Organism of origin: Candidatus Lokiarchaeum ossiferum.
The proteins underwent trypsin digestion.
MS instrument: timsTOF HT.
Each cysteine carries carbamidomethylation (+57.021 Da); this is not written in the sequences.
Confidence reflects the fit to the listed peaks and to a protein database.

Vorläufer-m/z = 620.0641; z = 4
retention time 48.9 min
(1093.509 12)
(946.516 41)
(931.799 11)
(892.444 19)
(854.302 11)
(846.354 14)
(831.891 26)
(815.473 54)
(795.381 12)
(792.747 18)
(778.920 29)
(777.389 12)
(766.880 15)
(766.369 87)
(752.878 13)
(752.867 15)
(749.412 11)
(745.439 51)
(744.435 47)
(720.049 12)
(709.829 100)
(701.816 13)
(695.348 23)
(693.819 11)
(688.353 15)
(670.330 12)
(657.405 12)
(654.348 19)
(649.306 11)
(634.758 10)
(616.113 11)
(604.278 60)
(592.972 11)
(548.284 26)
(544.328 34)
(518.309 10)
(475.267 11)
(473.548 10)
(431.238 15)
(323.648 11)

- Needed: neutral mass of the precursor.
  In daltons, 2476.227, from (m/z − 1.00728) × 4.

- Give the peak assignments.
  y3 = 431.238; y4 = 544.328; y5 = 657.405; y6 = 744.435; y7 = 815.473; y8 = 946.516; b4 = 548.284; b5 = 695.348; b9 = 1093.509; b10++ = 604.278; b12++ = 709.829; b12+++ = 473.548; b13++ = 766.369; b14++ = 831.891; y13-NH3++ = 752.878

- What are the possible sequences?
  #1 RVYEFSSSHNPNIMASILFHK, 0.99

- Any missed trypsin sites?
  1, located after R1.

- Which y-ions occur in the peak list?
  y3, y4, y5, y6, y7 and y8.

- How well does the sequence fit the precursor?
  Using the theoretical m/z of 620.0653, one obtains an error of -2.0 ppm.